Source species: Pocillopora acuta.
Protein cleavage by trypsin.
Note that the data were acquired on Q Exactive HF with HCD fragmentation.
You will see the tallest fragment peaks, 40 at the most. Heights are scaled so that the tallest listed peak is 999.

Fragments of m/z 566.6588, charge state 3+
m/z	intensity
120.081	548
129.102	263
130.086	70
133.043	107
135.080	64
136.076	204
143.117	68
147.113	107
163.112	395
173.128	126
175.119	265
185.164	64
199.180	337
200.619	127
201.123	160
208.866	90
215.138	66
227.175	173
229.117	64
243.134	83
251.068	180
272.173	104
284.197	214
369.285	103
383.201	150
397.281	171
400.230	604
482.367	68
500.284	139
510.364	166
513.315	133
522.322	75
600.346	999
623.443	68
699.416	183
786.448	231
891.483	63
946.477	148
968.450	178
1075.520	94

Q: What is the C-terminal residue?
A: R (arginine).

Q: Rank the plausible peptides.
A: LLGLLLEC[Carbamidomethyl]SVSLPQR, very strong, 99%

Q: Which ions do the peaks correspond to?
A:
y_1 175.119
y_3 400.230
y_3 2+ 200.619
y_4 513.315
y_5 600.346
y_6 699.416
y_7 786.448
y_8 946.477
y_9 1075.520
b_2 227.175
b_3 284.197
b_4 397.281
b_5 510.364
b_6 623.443
y_3-NH3 383.201
a_2 199.180
a_4 369.285
a_5 482.367
internal SL-CO 173.128
internal SL 201.123
internal LE-CO 215.138
internal LE 243.134
imm(C(cam)) 133.043